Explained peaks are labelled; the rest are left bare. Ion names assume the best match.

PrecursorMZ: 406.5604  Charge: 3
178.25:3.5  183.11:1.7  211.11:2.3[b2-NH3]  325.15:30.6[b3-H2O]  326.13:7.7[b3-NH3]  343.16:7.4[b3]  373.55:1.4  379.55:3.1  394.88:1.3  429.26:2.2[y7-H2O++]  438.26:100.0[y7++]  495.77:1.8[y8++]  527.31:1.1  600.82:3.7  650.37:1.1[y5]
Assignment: QVDPKKRISM[Oxidation], highly likely
Mods: oxidation on M10 | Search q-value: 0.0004 | Species: Homo sapiens | Precursor neutral mass: 1216.659 Da | Residues whose order the peaks leave open: Q1-V2, P4-K5, K6-M10

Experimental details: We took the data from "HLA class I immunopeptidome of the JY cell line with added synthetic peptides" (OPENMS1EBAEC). organism=Homo sapiens. Conditions of this sample: strain: JY cell line. The peptides under study were measured in the absence of a protease digestion step. The experiment used CID for fragmentation.